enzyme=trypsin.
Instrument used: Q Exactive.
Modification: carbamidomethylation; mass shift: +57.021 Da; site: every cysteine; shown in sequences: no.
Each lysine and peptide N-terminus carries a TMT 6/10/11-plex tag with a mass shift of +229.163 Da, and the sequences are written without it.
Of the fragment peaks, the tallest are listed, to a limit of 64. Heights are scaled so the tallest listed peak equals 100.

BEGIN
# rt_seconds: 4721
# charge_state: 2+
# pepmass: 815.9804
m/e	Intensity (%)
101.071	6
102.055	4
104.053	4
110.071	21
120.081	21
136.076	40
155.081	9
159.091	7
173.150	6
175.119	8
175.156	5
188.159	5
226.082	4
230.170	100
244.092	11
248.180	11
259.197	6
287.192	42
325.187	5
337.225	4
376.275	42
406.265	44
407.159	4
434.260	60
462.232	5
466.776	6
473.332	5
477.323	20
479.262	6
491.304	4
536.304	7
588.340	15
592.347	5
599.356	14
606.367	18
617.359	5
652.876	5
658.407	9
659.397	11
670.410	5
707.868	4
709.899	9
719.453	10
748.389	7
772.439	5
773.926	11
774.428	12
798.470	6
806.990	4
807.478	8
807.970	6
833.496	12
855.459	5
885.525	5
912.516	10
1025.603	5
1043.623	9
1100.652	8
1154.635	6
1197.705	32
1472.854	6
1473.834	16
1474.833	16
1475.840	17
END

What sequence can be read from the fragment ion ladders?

For precursor m/z 815.9804 and charge 2+: neutral mass 1629.946 Da.

y ladder from the C-terminus, baseline water + proton = 19.018:
y1 376.275: +357.257 = K(+229.16)
y2 477.323: +101.048 = T
y3 606.367: +129.044 = E
y4 719.453: +113.086 = L/I
y5 833.496: +114.043 = N
y7 1043.623: +210.127 = a gap that could be L/I + P
y8 1100.652: +57.029 = G
y9 1197.705: +97.053 = P
Interval from the last y ion to the full peptide (MH+): 433.25 = a gap that could be F + G, after taking off the terminal +229.16

b ions read from the N-terminal end; the starting point is a proton (1.007):
b1 287.192: +286.185 = G with the terminal +229.16
b2 434.260: +147.068 = F
b4 588.340: +154.080 = a gap that could be G + P
b6 798.470: +210.130 = a gap that could be L/I + P
b7 912.516: +114.046 = N
b8 1025.603: +113.087 = L/I
b9 1154.635: +129.032 = E
Going from the last b ion to the whole peptide (MH+ minus water): 458.31 = a gap that could be K(+229.16) + T

That gives GFPG[gap 210.130]NLETK; these steps do not settle the rest. Read L as L or I.

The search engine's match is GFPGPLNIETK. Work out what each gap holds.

The gap of 210.130 is PL, calculated 210.137.
Its calculated mass is 1629.950 Da, and the precursor gives 1629.946.

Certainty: very high, 99%
Ion assignments:
tag ion: 230.170
b2: 434.260
a2: 406.265
y1: 376.275
b1: 287.192
y9: 1197.705
immonium F: 120.081
y2: 477.323
y3: 606.367
b4: 588.340
y9 2+: 599.356
y5: 833.496
b7: 912.516
y4: 719.453
int PG: 155.081
y7: 1043.623
precursor-NH3 2+: 807.478
y8: 1100.652
int PGPLN: 479.262
a1: 259.197
b9: 1154.635
b6: 798.470
int PLN: 325.187
b8: 1025.603
int PGPLNI: 592.347
immonium E: 102.055